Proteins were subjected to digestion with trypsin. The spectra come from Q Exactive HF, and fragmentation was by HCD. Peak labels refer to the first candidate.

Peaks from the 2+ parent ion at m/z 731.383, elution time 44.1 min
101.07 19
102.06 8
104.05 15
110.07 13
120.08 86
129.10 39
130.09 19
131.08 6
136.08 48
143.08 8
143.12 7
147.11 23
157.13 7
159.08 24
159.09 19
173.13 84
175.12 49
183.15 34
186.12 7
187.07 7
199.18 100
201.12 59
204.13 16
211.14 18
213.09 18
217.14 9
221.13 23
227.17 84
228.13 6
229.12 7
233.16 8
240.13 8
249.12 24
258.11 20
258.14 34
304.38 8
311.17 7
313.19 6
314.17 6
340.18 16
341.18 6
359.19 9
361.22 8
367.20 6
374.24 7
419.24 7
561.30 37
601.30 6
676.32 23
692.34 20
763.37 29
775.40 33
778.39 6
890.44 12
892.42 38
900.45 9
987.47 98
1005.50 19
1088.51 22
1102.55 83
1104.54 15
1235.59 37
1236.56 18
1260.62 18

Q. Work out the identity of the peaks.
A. 175.12 y1 +R; 561.30 y5; 676.32 y6 +D; 775.40 y7 +V; 987.47 y9 +PD; 1088.51 y10 +T; 1235.59 y11 +F; 227.17 b2 +LL; 374.24 b3 +F; 199.18 a2; 120.08 imm(F)

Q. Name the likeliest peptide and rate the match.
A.
1) LLFTPDVDITGDR | secure, 99%

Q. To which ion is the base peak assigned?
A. Ion a2 is the peak at m/z 199.18: the first 2 residues (LL), charge 1+, minus CO.

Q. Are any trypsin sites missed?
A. No missed cleavages.

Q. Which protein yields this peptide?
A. Uncharacterized protein (PCOR1329_LOCUS82227, A0ABN9Y3M0, Prorocentrum cordatum), residues 636 to 648.